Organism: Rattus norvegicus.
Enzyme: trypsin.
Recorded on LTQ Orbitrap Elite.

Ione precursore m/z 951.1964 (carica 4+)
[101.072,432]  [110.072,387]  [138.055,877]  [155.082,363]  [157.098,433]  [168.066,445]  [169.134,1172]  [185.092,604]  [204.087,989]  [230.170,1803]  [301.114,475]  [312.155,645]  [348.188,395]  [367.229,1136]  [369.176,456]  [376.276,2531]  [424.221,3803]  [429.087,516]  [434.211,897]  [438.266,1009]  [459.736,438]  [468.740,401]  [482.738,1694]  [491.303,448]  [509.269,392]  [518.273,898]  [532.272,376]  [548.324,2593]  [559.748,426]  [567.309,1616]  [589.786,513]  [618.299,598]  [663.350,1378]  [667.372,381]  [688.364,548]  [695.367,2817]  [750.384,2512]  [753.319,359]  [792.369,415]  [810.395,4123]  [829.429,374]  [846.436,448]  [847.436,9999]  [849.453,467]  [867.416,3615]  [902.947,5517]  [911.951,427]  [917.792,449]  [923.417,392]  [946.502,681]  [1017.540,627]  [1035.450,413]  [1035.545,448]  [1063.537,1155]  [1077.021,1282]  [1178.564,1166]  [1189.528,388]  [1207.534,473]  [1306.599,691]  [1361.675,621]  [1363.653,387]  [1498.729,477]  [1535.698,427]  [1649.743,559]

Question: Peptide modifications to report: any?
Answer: Modified: yes (a TMT 6/10/11-plex tag on the N-terminus, deamidation on N5 and a TMT 6/10/11-plex tag on K34).

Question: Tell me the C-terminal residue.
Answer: Lysine, symbol K.

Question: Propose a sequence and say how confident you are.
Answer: (+229.16)-HAEQN(+0.98)GPVDGQGDNPGTQAAEHGADTAVPSDGDK(+229.16) (confidence 99%)

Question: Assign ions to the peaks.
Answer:
  376.28 y1
  491.30 y2
  548.32 y3
  663.35 y4
  750.38 y5
  847.44 y6
  424.22 y6++
  946.50 y7
  1017.54 y8
  1361.68 y12
  1498.73 y13
  1077.02 y20++
  367.23 b1
  438.27 b2
  567.31 b3
  695.37 b4
  348.19 b4++
  810.40 b5
  867.42 b6
  434.21 b6++
  482.74 b7++
  1063.54 b8
  532.27 b8++
  1178.56 b9
  589.79 b9++
  618.30 b10++
  1363.65 b11
  1535.70 b13
  1649.74 b14
  829.43 y6-H2O
  667.37 a4
  1035.55 a8
  155.08 GP internal
  157.10 PS-CO internal
  185.09 PS internal
  301.11 QN(+0.98)G internal
  312.16 PVD internal
  369.18 N(+0.98)GPV internal
  101.07 Imm-Q
  110.07 Imm-H
  230.17 intact tag

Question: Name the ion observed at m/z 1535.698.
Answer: m/z 1535.698 is assigned as b13, that is, the first 13 residues (HAEQNGPVDGQGD), charge 1+.

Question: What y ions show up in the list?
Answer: y1, y2, y3, y4, y5, y6, y7, y8, y12, y13 and y20.

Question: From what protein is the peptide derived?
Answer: Heat shock 70 kDa protein 4 (Hspa4, O88600), residues 799 to 832.